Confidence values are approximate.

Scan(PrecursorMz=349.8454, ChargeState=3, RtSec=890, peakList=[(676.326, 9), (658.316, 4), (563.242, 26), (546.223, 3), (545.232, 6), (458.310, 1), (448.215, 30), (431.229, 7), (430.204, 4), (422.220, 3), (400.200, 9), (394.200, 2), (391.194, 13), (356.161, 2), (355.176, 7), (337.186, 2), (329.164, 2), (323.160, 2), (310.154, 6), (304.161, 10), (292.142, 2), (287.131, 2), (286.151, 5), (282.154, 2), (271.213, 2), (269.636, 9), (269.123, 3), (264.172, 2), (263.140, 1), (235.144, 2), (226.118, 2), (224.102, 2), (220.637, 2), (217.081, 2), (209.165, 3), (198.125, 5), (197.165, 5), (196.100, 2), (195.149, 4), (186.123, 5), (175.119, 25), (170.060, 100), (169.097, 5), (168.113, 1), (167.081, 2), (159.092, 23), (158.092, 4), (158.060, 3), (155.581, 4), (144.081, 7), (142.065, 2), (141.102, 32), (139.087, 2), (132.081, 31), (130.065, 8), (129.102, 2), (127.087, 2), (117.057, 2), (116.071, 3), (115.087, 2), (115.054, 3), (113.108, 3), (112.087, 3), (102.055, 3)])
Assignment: (cam)-WKIDGSER
How sure: 45%
Other possibilities: WK(cam)IDGSER [45%]
The site of the modification is ambiguous.
Measured neutral mass: 1046.514 Da
Ion assignments under the best match:
| m/z | ion |
|---|---|
| 448.215 | y(4)+ |
| 563.242 | y(5)+ |
| 175.119 | y(1)+ |
| 159.092 | W immonium |
| 391.194 | y(3)+ |
| 304.161 | y(2)+ |
| 676.326 | y(6)+ |
| 355.176 | b(2)-NH3+ |
| 545.232 | y(5)-H2O+ |
| 286.151 | y(2)-H2O+ |
| 158.092 | y(1)-NH3+ |
| 658.316 | y(6)-H2O+ |
| 430.204 | y(4)-H2O+ |
| 102.055 | E immonium |
| 112.087 | R-NH3 immonium |
| 196.100 | y(3)++ |
| 394.200 | y(7)-NH3++ |
| 287.131 | y(2)-NH3+ |

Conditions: Digestion enzyme: trypsin. Tandem mass spectra were obtained on Q Exactive HF by means of HCD fragmentation.